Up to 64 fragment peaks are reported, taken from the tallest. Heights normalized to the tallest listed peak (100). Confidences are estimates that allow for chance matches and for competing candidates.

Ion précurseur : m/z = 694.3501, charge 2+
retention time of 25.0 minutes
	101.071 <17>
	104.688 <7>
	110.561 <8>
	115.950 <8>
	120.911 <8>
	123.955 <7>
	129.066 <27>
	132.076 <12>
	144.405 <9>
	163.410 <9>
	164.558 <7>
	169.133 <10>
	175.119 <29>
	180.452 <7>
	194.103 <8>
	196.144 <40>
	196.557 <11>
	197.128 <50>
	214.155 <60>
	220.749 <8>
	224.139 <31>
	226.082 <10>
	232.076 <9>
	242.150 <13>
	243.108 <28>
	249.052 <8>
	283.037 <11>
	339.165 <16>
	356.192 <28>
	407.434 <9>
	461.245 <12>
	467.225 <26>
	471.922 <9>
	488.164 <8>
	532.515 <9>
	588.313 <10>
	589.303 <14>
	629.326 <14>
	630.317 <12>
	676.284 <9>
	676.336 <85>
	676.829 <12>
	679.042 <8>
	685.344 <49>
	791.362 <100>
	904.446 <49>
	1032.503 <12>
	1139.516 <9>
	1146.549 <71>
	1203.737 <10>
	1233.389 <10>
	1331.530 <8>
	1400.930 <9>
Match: QINQLDSQSAQR
Confidence: firm, 99%
Competing matches: none close
PTMs: none | Formula: C55H94N20O22 | Theoretical neutral mass: 1386.6852 Da | Backbone bonds with an ion: 9 of 11 | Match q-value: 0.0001 | Taxon: Sparus aurata | Neutral mass: 1386.686 Da | Stretches of unproven order: S9-Q11
Fragment ions:
- 101.071: a1
- 175.119: y1
- 214.155: a2
- 224.139: b2-H2O
- 242.150: b2
- 243.108: internal-NQ
- 339.165: b3-NH3
- 356.192: b3
- 461.245: y4
- 467.225: b4-NH3
- 589.303: y5
- 630.317: y11++
- 676.336: y6
- 685.344: p-H2O++
- 791.362: y7
- 904.446: y8
- 1032.503: y9
- 1146.549: y10

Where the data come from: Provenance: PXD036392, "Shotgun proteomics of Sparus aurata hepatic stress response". The biological material was derived from Sparus aurata. Conditions of this sample: material: liver; trial: net handling; time: 45 days. The protease used was trypsin. The mass spectrometer was Q Exactive.